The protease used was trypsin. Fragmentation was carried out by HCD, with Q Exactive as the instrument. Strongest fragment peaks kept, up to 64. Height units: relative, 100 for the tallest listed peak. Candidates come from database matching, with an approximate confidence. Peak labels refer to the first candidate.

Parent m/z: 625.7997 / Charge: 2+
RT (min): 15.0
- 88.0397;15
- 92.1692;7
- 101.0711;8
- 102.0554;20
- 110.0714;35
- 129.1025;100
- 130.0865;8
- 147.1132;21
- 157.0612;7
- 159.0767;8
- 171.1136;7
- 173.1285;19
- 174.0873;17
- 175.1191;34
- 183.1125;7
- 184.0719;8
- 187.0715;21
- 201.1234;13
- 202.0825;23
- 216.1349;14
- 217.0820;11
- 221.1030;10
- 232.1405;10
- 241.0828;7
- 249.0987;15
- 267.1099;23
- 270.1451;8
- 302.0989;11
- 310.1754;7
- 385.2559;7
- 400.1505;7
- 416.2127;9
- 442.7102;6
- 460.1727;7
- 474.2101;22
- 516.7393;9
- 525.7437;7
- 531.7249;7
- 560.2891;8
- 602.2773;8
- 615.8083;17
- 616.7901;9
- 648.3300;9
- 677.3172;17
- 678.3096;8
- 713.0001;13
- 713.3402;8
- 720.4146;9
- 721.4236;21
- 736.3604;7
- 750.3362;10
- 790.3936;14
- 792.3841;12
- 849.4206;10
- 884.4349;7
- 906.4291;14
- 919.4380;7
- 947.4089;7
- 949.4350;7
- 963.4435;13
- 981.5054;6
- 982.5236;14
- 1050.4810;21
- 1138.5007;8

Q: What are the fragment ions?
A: y1+ +R (175.12), y2+ +G (232.14), y6+ (648.33), y8+ +GS (792.38), y10+ +GG (906.43), y11+ +G (963.44), y12+ +S (1050.48), y12++ (525.74), b2+ +LS (201.12), y12-H2O++ (516.74), b2-H2O+ (183.11), b3-H2O+ (270.15), a2+ (173.13), int. SGG-H2O (184.07), int. SGG (202.08), imm. E (102.06)

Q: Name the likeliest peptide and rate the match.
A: LSSGGGGSSETVGR, very strong, 99%
Looks chimeric with: ADDPTM(ox)GEGPDK (2+), giving y1+ (147.11), b2+ (187.07), b3+ (302.10), y4+ (416.21), y6+ (602.28), y9+ (947.41)